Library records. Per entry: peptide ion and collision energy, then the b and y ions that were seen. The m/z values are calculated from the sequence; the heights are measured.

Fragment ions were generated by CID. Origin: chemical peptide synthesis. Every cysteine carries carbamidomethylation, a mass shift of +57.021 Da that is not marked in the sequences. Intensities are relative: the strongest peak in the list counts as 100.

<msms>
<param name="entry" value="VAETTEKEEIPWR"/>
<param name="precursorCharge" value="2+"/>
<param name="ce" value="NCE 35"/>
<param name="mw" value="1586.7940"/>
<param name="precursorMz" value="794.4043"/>
<MZ>300.155 361.198 380.198 401.203 415.214 458.251 479.261 502.251 509.240 543.783 571.335 594.306 614.309 631.293 644.830 700.378 709.352 744.870 759.388 829.420 888.431 957.515 1017.474 1086.558 1130.558 1187.605 1227.610 1288.653 1413.690 1417.696 1488.733</MZ>
<I>2 4 1 3 1 100 2 3 1 2 58 6 3 9 45 60 35 15 8 65 17 55 37 32 49 22 1 11 4 4 1</I>
<assignment>"b3+" "y2+" "b7++" "b4+" "y6++" "y3+" "y7++" "b5+" "b9++" "y8++" "y4+" "y9++" "b11++" "b6+" "y10++" "y5+" "y11++" "y12++" "b7+" "y6+" "b8+" "y7+" "b9+" "y8+" "b10+" "y9+" "b11+" "y10+" "b12+" "y11+" "y12+"</assignment>
</msms>

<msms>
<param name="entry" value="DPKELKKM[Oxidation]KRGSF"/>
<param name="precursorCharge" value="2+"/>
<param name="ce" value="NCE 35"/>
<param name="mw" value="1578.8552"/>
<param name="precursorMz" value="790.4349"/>
<MZ>341.182 356.205 371.189 466.241 470.225 555.826 583.309 594.336 620.348 635.869 684.395 732.921 741.371 839.499 869.466 997.561 1110.645 1239.688</MZ>
<I>1 1 1 1 1 1 1 2 2 1 3 100 3 1 3 2 1 2</I>
<assignment>"b3+" "b6++" "y6++" "y4+" "b4+" "y9++" "b5+" "y5+" "y10++" "b10++" "y11++" "y12++" "y6+" "b7+" "y7+" "y8+" "y9+" "y10+"</assignment>
</msms>

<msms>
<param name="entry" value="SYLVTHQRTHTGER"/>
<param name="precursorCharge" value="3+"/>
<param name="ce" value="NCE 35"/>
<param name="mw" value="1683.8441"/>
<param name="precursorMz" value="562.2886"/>
<MZ>175.119 231.619 251.103 300.148 304.162 351.184 361.183 364.187 415.214 428.723 462.231 463.255 492.752 493.264 543.788 564.303 599.290 611.805 612.318 661.340 662.841 691.352 700.337 701.362 717.882 755.873 829.420 856.438 984.497 985.521 1086.569</MZ>
<I>2 1 18 1 1 1 1 16 1 4 3 5 18 18 6 1 2 75 75 69 4 1 3 3 100 14 2 1 1 1 1</I>
<assignment>"y1+" "y4++" "b2+" "y5++" "y2+" "b6++" "y3+" "b3+" "b7++" "y7++" "y4+" "b4+" "y8++" "b8++" "b9++" "b5+" "y5+" "y10++" "b10++" "y11++" "b11++" "b12++" "y6+" "b6+" "y12++" "b13++" "b7+" "y7+" "y8+" "b8+" "b9+"</assignment>
</msms>

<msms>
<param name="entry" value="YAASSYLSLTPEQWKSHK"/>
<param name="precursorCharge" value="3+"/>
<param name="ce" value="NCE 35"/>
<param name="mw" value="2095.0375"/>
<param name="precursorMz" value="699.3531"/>
<MZ>235.108 250.153 284.172 306.145 343.193 371.204 393.177 407.222 471.743 480.209 499.299 520.270 570.793 627.336 643.272 670.852 685.378 727.394 756.356 808.925 813.437 843.388 852.441 863.428 895.957 906.944 931.476 942.479 956.472 966.994 975.473 1039.532 1057.520 1140.580 1154.573 1253.664 1340.696 1411.674 1597.753</MZ>
<I>4 1 1 2 1 1 1 1 1 1 1 3 5 4 2 12 3 9 1 12 1 2 15 3 30 1 100 1 1 14 2 2 1 1 1 1 1 1 1</I>
<assignment>"b2+" "y4++" "y2+" "b3+" "y5++" "y3+" "b4+" "y6++" "y7++" "b5+" "y4+" "y8++" "y9++" "y10++" "b6+" "y11++" "y5+" "y12++" "b7+" "y13++" "y6+" "b8+" "y14++" "b15++" "y15++" "b16++" "y16++" "y7+" "b9+" "y17++" "b17++" "y8+" "b10+" "y9+" "b11+" "y10+" "y11+" "b13+" "b14+"</assignment>
</msms>